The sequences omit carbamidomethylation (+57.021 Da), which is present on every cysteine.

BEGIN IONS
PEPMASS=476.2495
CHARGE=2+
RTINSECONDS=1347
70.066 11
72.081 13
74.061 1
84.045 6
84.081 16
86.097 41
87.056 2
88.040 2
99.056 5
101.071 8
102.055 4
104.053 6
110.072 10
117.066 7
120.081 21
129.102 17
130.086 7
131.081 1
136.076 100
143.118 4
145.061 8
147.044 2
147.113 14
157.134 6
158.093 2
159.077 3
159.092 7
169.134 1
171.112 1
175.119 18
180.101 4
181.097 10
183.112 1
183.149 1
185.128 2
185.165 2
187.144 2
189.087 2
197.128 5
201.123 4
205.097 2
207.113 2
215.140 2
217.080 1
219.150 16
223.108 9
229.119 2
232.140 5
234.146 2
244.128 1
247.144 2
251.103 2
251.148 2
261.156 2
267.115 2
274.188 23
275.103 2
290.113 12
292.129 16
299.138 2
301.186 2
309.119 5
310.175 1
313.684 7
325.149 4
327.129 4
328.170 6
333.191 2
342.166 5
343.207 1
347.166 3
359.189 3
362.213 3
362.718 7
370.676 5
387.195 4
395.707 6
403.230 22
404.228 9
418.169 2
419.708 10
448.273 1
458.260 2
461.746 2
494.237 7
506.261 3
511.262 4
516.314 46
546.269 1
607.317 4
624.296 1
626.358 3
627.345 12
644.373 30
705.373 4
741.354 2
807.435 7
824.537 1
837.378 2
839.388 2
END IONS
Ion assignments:
y1	175.119
y2	274.188
y3	403.230
y4	516.314
y5	644.373
y6	807.435
b2	145.061
y1-NH3	158.093
y5-H2O	626.358
y5-NH3	627.345
y5-H2O++	313.684
y6-NH3++	395.707
b3-H2O	290.113
b4-H2O	418.169
a2	117.066
internal-EV-CO	201.123
internal-SY-CO	223.108
internal-EV	229.119
internal-SY	251.103
internal-YQ	292.129
V immonium	72.081
E-H2O immonium	84.045
L/I immonium	86.097
Q immonium	101.071
E immonium	102.055
Y immonium	136.076
Shortlist:
1. GSYQIEVR (prob. 0.99)
Formula: C41H66N12O14 | Precursor mass error: +2.4 ppm | Intensity explained: 56% | Backbone bonds with an ion: 6 of 7 | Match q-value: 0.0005 | From protein: Sarcosine dehydrogenase (PSYICH_LOCUS4877, A0A9P0GBV2) | Residues: 850-857 | Observed mass: 950.484 Da | Order taken from the database: G1-S2

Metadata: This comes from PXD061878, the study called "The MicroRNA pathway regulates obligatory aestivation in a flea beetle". This sample is of Psylliodes chrysocephalus origin. Conditions of this sample: material: whole body, adult females (pool of 4). The proteins had been digested by trypsin. Instrument used: Q Exactive. Fragmentation used: HCD.